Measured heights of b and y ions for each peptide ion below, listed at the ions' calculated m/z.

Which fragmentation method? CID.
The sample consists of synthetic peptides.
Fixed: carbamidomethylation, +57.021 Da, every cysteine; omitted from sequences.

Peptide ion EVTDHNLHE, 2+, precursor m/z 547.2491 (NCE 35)
229.118 | 166 b2
285.119 | 250 y2
382.670 | 166 y6++
398.203 | 166 y3
433.194 | 833 y7++
473.723 | 999 b8++
482.728 | 333 y8++
512.246 | 250 y4
649.305 | 166 y5
764.332 | 166 y6
809.379 | 500 b7
865.380 | 666 y7

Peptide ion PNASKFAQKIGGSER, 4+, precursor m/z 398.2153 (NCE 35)
175.119 | 30 y1
212.103 | 80 b2
283.140 | 40 b3
304.162 | 10 y2
309.664 | 80 y6++
315.842 | 10 y9+++
323.171 | 40 b6++
324.847 | 20 b9+++
358.690 | 30 b7++
362.542 | 60 b10+++
364.865 | 280 y10+++
370.172 | 50 b4
373.711 | 70 y7++
381.549 | 20 b11+++
391.194 | 40 y3
407.563 | 30 y11+++
422.719 | 10 b8++
429.567 | 50 b13+++
436.574 | 110 y12+++
437.741 | 90 y8++
448.215 | 80 y4
460.253 | 629 y13+++
472.581 | 20 b14+++
473.259 | 350 y9++
486.767 | 120 b9++
498.267 | 999 b5
505.237 | 340 y5
543.309 | 10 b10++
546.793 | 400 y10++
610.841 | 20 y11++
618.321 | 120 y6
654.357 | 50 y12++
746.416 | 30 y7
746.897 | 20 y14++

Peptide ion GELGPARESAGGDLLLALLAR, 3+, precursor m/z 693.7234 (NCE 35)
246.156 | 140 y2
328.726 | 10 y6++
357.177 | 10 b4
359.240 | 270 y3
385.268 | 10 y7++
454.230 | 20 b5
472.324 | 400 y4
484.743 | 30 b10++
513.254 | 30 b11++
525.267 | 20 b6
541.765 | 20 b12++
543.361 | 629 y5
556.345 | 10 y11++
591.864 | 30 y12++
599.278 | 110 b13++
655.820 | 320 b14++
656.445 | 999 y6
681.368 | 40 b7
699.901 | 10 y14++
712.362 | 669 b15++
768.904 | 370 b16++
769.529 | 799 y7
804.423 | 689 b17++
810.410 | 50 b8
860.965 | 709 b18++
861.997 | 300 y17++
882.614 | 70 y8
890.507 | 140 y18++
897.442 | 30 b9
917.507 | 749 b19++
947.049 | 30 y19++
953.026 | 370 b20++
968.480 | 30 b10
997.640 | 20 y9
1011.571 | 10 y20++
1054.662 | 10 y10
1111.683 | 30 y11
1197.549 | 10 b13
1310.634 | 10 b14